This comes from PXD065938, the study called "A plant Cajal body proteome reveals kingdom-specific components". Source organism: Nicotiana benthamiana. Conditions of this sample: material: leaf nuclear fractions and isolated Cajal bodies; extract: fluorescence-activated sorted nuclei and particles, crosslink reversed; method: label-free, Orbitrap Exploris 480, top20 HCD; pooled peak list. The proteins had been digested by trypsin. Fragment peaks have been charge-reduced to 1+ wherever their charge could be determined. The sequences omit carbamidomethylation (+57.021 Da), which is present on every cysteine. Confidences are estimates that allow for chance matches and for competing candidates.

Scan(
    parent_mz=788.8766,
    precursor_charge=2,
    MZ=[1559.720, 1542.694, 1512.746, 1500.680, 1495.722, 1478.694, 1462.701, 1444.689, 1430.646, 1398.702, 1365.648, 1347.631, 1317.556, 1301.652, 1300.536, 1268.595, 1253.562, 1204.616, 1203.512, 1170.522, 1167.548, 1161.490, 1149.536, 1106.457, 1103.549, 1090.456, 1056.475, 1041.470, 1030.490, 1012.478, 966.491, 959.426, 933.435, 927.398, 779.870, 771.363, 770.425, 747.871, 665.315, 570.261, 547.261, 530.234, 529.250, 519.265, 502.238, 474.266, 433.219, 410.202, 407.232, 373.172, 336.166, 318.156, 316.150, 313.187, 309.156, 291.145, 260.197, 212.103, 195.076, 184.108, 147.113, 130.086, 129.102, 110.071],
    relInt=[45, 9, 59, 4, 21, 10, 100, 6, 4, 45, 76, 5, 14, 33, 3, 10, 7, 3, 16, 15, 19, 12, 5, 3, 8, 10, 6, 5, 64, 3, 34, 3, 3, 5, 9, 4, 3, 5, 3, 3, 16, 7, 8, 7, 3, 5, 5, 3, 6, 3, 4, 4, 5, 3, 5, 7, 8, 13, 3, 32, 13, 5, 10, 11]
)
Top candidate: NPPTHPSYFEM(ox)IK, almost certain
PTMs: oxidation on M11; Chemical formula: C72H105N17O21S; Calculated mass: 1575.7392 Da; Error: -0.3 ppm; Intensity explained: 72%; Neutral mass: 1575.739 Da; Order taken from the database: S7-F9
Interpreted peaks: 110.071 = H immonium; 129.102 = y1-18; 130.086 = y1-17; 147.113 = y1; 184.108 = a2; 195.076 = b2-17; 212.103 = b2; 260.197 = y2; 291.145 = b3-18; 309.156 = b3; 318.156 = internal PTH-18; 336.166 = internal PTH; 407.232 = y3; 410.202 = b4; 433.219 = internal PPTH; 519.265 = a5; 529.250 = b5-18; 530.234 = b5-17; 547.261 = b5; 779.870 = precursor-18^2; 933.435 = y7; 966.491 = y8-64; 1012.478 = y8-18; 1030.490 = y8; 1041.470 = b9; 1103.549 = y9-64; 1149.536 = y9-18; 1167.548 = y9; 1170.522 = b10; 1253.562 = b11-64; 1268.595 = y10; 1300.536 = b11-17; 1301.652 = y11-64; 1317.556 = b11; 1347.631 = y11-18; 1365.648 = y11; 1398.702 = y12-64; 1430.646 = b12; 1444.689 = y12-18; 1462.701 = y12